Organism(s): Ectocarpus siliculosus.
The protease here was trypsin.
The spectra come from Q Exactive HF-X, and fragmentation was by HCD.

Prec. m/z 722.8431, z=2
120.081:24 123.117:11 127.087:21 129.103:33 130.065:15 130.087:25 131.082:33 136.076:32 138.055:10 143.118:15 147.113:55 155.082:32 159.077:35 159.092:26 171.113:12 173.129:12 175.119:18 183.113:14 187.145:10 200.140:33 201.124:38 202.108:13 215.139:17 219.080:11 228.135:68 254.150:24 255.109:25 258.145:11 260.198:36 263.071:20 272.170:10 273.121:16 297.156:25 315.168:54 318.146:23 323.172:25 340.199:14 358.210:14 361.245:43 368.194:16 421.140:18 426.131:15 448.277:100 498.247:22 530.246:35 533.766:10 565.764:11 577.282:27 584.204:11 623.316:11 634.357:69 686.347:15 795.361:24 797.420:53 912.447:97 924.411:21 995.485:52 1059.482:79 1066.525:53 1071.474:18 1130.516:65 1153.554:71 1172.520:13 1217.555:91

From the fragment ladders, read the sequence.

From precursor m/z 722.8431 and charge 2+, the neutral mass comes to 1443.672 Da.

In the y series, reading runs from the C-terminus and begins at water plus a proton (19.018):
y1 147.113: +128.095 = K
y2 260.198: +113.085 = L/I
y3 361.245: +101.047 = T
y4 448.277: +87.032 = S
y5 634.357: +186.080 = W
y6 797.420: +163.063 = Y
y7 912.447: +115.027 = D
y8 1059.482: +147.035 = M(+15.99)
y9 1130.516: +71.034 = A
y10 1217.555: +87.039 = S
Difference between MH+ and the last y ion: 227.12 = a gap that may be A + R, or L/I + N, or Q + V (this step gives no order)

Start at 1.007 (a proton) and follow the b series from the N-terminus:
b(n) 228.135: +227.128 = a gap that may be A + R, or L/I + N, or Q + V (this step gives no order)
b(n) 315.168: +87.033 = S

What the steps support is [gap 227.128]SAM(ox)DYWSTLK; they leave the rest open. L = Leu or Ile.

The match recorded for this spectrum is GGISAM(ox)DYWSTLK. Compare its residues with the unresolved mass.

GGI accounts for the 227.128 gap (calc. 227.127).
The peptide's calculated mass is 1443.670 Da.

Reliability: 0.99
Interpreted peaks:
mz,ion
147.113,y(1)
260.198,y(2)
361.245,y(3)
448.277,y(4)
634.357,y(5)
797.420,y(6)
912.447,y(7)
1059.482,y(8)
530.246,y(8)^2
1130.516,y(9)
565.764,y(9)^2
1217.555,y(10)
228.135,b(3)
315.168,b(4)
129.103,y(1)-18
130.087,y(1)-17
995.485,y(8)-64
498.247,y(8)-64^2
1066.525,y(9)-64
533.766,y(9)-64^2
1153.554,y(10)-64
297.156,b(4)-18
368.194,b(5)-18
200.140,a(3)
143.118,int. GI-28
171.113,int. GI
173.129,int. IS-28
183.113,int. IS-18
187.145,int. TL-28
201.124,int. IS
215.139,int. TL
219.080,int. AM(ox)
258.145,int. GIS
263.071,int. M(ox)D
421.140,int. SAM(ox)D
426.131,int. M(ox)DY
136.076,immonium Y
159.092,immonium W
Likely also present: GTLTFEGDATFER (2+), giving b(2) 159.077, y(1) 175.119, y(5) 623.316, y(7) 795.361, y(8) 924.411, y(9) 1071.474, y(10) 1172.520